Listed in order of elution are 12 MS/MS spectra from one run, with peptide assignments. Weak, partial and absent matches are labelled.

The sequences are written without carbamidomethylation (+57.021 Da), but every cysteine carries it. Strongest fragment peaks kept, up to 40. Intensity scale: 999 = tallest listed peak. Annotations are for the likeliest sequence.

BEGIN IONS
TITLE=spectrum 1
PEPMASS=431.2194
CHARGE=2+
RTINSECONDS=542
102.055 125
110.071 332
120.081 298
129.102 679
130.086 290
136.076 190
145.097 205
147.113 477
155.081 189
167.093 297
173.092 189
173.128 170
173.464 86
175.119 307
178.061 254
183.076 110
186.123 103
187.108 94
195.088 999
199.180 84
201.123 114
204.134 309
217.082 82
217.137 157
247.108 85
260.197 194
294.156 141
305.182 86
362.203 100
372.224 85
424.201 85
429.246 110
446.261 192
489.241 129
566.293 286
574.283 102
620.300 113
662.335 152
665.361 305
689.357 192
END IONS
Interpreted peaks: {"129.10": "y1-H2O", "147.11": "y1", "130.09": "y1-NH3", "145.10": "a2", "260.20": "y2", "689.36": "y6", "155.08": "b2-H2O", "173.09": "b2", "102.06": "imm. E"}
ID: TANDAELK (30%); or TADEANLK (15%); or anything else (55%)
Another sequence also explains some of the peaks.

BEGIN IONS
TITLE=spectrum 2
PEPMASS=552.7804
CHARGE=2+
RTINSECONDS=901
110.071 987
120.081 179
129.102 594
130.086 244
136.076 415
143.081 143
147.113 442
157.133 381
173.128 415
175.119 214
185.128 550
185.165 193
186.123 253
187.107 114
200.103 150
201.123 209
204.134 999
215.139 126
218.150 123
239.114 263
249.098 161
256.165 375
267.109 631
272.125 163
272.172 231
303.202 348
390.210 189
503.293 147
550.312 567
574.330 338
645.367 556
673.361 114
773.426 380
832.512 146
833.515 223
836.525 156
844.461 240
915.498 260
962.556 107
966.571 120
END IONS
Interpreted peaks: {"204.13": "y2", "129.10": "y1-H2O", "147.11": "y1", "303.20": "y3", "574.33": "y6", "186.12": "y2-H2O", "130.09": "y1-NH3", "187.11": "y2-NH3"}
ID: TDGEKDVGVGK (80%); or anything else (20%)

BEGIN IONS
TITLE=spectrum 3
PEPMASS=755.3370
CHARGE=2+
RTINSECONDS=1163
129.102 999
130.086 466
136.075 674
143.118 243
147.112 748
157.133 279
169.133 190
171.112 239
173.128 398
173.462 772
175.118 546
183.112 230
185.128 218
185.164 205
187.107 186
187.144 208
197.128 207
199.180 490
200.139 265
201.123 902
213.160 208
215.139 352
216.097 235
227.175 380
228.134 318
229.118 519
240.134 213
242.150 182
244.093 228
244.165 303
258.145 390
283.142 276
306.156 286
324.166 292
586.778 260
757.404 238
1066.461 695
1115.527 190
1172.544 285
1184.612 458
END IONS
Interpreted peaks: no ion series assigned
ID: no confident match

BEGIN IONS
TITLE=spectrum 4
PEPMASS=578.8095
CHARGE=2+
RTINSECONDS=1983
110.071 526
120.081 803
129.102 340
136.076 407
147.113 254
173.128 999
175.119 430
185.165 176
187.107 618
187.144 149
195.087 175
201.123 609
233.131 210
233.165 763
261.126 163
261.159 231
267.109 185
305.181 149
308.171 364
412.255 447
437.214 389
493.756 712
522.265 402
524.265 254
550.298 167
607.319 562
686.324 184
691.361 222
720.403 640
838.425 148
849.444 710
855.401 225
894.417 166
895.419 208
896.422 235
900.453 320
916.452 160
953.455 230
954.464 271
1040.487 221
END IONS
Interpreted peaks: no ion series assigned
ID: no peptide assigned

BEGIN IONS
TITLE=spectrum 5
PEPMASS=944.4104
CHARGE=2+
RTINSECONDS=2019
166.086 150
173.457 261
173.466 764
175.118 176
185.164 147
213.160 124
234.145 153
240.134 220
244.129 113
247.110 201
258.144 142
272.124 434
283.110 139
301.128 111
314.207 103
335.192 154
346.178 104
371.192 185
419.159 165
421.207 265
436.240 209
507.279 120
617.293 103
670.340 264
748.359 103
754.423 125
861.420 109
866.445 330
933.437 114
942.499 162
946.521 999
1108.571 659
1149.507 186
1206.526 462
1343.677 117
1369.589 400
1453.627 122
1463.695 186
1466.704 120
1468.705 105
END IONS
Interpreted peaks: no ion series assigned
ID: unassigned

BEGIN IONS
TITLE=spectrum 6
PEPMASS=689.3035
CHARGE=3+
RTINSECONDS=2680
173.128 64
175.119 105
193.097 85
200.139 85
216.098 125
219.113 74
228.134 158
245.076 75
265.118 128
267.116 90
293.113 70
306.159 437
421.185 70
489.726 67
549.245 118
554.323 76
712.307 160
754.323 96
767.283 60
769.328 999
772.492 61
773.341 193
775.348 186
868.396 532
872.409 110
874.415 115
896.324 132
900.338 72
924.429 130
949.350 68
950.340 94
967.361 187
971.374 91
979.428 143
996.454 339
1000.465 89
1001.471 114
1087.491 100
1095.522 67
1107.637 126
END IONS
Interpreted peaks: no ion series assigned
ID: none found

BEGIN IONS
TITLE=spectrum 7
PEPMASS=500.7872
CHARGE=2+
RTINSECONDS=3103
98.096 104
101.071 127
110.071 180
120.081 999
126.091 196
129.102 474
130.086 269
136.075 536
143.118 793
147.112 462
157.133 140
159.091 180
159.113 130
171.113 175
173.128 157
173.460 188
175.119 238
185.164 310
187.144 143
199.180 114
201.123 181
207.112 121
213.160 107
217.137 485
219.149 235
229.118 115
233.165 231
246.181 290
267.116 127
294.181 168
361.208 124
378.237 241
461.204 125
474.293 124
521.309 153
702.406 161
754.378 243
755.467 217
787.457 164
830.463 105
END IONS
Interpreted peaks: {"143.12": "a2", "129.10": "y1-H2O", "147.11": "y1", "246.18": "y2", "130.09": "y1-NH3", "171.11": "b2", "702.41": "y6", "101.07": "imm. Q", "474.29": "y4", "361.21": "y3", "830.46": "y7"}
ID: GIQDILDVK (95%)
Stretches of unproven order: G1-I2, D4-I5

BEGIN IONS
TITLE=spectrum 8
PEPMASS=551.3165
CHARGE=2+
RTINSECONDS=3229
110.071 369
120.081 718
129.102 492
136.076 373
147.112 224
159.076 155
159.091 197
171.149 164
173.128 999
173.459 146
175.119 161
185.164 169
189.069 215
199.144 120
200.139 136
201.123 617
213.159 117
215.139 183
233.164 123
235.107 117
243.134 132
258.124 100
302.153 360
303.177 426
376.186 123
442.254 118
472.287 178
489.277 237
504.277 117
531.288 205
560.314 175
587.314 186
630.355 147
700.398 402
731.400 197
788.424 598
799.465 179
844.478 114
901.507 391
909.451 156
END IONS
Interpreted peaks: no ion series assigned
ID: no peptide assigned

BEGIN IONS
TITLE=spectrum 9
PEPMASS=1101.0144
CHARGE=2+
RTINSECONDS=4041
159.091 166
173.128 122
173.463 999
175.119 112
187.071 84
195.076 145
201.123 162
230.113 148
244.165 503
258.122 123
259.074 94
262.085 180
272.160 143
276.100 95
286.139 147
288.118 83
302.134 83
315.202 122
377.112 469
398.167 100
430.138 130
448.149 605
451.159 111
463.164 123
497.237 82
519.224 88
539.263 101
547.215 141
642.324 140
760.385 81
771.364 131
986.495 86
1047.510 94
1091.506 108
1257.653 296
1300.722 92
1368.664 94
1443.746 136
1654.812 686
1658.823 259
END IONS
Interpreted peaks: {"1654.81": "y15", "448.15": "b4", "377.11": "b3", "1257.65": "y11", "262.09": "b2", "286.14": "DAV internal", "547.22": "b5", "642.32": "y6", "771.36": "y7", "430.14": "b4-H2O", "398.17": "PDNA internal", "1047.51": "y9", "519.22": "a5", "288.12": "TDA internal"}
ID: CTDAVPDNAPILYEYGAFGK (90%)
Stretches of unproven order: C1-T2, P6-A9, P10-I11, L12-Y13, Y15-K20

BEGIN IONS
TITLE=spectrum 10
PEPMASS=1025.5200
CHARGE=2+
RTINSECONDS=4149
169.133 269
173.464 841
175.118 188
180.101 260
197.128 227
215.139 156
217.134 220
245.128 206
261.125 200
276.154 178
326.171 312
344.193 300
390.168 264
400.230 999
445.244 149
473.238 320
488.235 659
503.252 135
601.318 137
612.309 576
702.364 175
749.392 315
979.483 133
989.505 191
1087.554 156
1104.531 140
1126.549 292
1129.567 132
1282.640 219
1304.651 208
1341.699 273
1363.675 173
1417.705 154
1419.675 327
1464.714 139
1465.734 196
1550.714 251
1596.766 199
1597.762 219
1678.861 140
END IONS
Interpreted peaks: {"1419.68": "y11", "1126.55": "y9", "1282.64": "y10", "1597.76": "b14-NH3 iso1", "1596.77": "b14-NH3", "175.12": "y1", "445.24": "b4", "979.48": "y8"}
ID: TVIMVSHRM(ox)TGVERFDR (70%); or TVIM(ox)VSHRMTGVERFDR (5%); or anything else (25%)
These differ only in where the modification sits.

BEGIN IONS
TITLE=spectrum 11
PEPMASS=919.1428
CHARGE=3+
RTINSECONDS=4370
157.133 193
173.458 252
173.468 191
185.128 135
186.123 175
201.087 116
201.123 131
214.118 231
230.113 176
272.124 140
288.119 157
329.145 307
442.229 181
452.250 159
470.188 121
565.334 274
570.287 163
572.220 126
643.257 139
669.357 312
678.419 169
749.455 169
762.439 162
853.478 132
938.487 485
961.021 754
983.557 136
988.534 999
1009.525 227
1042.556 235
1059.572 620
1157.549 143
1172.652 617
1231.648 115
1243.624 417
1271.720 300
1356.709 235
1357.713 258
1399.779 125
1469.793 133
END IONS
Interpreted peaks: {"961.02": "y18(2+)", "938.49": "y8", "1243.62": "y11", "565.33": "PGPSLI internal", "1357.71": "y12 iso1", "1042.56": "y19(2+)", "1356.71": "y12", "1009.53": "y9", "157.13": "a2", "452.25": "PGPSL internal", "288.12": "SEA internal", "272.12": "AEA internal", "185.13": "b2", "1469.79": "y13"}
ID: AISEAEAYPGPSLIIAYAPCINHGIK (90%)
Stretches of unproven order: A1-I2, S3-A7, P9-L13, A16-Y17, P19-K26

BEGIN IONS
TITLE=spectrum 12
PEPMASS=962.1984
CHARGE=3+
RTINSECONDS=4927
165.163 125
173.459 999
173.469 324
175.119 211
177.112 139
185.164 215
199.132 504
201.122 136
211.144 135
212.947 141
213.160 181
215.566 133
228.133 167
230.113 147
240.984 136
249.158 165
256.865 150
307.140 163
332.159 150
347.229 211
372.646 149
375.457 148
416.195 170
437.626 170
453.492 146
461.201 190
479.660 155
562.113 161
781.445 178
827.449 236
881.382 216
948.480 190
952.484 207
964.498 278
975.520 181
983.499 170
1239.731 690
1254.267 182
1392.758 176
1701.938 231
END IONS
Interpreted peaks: no ion series assigned
ID: unidentified

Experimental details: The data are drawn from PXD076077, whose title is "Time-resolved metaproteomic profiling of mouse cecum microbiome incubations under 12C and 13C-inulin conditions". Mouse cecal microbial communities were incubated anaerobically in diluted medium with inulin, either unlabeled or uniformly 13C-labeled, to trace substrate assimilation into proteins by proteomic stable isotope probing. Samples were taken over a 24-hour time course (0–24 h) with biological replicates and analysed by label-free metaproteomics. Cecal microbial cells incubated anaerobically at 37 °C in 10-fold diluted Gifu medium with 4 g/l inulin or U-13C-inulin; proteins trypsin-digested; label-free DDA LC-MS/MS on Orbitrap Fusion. The peptides result from digestion with trypsin. MS2 spectra: HCD, acquired on Orbitrap Fusion.